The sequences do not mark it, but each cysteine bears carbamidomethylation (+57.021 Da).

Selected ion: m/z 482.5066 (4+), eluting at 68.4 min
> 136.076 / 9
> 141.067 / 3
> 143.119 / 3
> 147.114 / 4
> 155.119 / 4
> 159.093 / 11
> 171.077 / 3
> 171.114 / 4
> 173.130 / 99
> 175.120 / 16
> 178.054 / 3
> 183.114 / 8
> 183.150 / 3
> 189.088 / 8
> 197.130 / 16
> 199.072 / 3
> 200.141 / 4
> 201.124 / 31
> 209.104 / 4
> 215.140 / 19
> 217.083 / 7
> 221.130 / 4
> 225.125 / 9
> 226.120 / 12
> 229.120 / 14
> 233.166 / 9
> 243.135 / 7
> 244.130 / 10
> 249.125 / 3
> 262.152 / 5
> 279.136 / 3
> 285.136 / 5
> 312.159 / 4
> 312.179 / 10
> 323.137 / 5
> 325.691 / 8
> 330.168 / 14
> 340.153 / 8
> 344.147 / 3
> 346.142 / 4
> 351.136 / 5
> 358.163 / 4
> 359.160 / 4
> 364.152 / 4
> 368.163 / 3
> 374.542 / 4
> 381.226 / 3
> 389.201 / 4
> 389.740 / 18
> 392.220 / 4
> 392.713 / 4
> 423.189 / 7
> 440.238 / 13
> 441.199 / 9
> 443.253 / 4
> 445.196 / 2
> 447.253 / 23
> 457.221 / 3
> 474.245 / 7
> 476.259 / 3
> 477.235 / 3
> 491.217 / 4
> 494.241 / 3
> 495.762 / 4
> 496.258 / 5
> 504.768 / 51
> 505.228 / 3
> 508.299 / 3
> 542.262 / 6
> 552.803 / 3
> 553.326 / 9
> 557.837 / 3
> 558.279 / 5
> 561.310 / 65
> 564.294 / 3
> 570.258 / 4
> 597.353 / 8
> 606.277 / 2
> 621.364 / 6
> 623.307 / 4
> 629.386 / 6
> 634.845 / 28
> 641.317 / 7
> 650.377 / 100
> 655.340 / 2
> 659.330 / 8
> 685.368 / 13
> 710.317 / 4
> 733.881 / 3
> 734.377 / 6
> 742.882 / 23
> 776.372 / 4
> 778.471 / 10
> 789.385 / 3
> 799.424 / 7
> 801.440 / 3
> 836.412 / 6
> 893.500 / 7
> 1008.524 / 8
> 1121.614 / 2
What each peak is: y1 at 175.120, y2 at 312.179, y3 at 440.238, y4 at 553.326, y5 at 650.377, y5++ at 325.691, y6 at 778.471, y6++ at 389.740, y7 at 893.500, y7++ at 447.253, y8 at 1008.524, y8++ at 504.768, y9 at 1121.614, y9++ at 561.310, y9+++ at 374.542, y10++ at 634.845, y11++ at 685.368, y12++ at 742.882, y13++ at 799.424, b2 at 201.124, b3 at 330.168, b4 at 443.253, b5 at 558.279, b6 at 659.330, y6-NH3++ at 381.226, y8-H2O++ at 495.762, y8-NH3++ at 496.258, y12-H2O++ at 733.881, b2-H2O at 183.114, b3-H2O at 312.159, b6-H2O at 641.317, a2 at 173.130, internal DT-CO at 189.088, internal DT-H2O at 199.072, internal EL-CO at 215.140, internal DT at 217.083, internal TF-CO at 221.130, internal EL-H2O at 225.125, internal VE at 229.120, internal EL at 243.135, internal DK at 244.130, internal TF at 249.125, internal ELD-H2O at 340.153, internal LN[+0.9840]D at 344.147, internal DTF-H2O at 346.142, internal ELD at 358.163, internal N[+0.9840]DK at 359.160, internal DTF at 364.152, internal LDTF at 477.235, internal FLN[+0.9840]D at 491.217
Putative peptide: TVELDTFLN[+0.9840]DKPIQHR
Match probability: 0.99
Modifications: deamidation on N9
Chemical formula: C85H135N23O28
Calculated monoisotopic mass: 1925.9847 Da
Precursor error: +6.5 ppm
Intensity explained: 75%
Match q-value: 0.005
Neutral mass: 1925.997 Da
Residues the ladder does not order: T1-V2

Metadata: Protease for the digest: trypsin. The spectra come from Q Exactive, and fragmentation was by HCD.